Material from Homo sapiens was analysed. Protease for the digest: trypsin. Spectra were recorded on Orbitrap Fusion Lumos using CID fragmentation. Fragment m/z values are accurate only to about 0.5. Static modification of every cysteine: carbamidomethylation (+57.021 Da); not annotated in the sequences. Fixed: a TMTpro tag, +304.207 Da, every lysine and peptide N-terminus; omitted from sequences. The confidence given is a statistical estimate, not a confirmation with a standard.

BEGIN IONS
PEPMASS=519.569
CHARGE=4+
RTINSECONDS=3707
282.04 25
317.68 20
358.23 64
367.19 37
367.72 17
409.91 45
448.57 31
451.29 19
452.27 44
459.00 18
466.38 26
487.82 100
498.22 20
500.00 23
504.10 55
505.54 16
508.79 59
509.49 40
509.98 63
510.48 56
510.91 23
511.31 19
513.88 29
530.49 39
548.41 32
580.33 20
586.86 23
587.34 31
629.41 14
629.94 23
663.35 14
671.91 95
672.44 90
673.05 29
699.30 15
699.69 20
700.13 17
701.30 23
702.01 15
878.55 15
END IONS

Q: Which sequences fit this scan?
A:
* NNTVGLIQLNRPK (0.99)

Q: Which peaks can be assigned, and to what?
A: 409.91 is y4^2+, 448.57 is y9^3+, 451.29 is y1, 452.27 is b6^2+, 466.38 is y5^2+, 500.00 is b7-18^2+, 508.79 is b7^2+, 530.49 is y6^2+, 548.41 is y2, 587.34 is y7^2+, 629.41 is b9^2+, 671.91 is y9^2+

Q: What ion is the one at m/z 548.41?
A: m/z 548.41 is due to y2, that is, the last 2 residues (PK), charge 1+.

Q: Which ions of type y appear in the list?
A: y1, y2, y4, y5, y6, y7 and y9.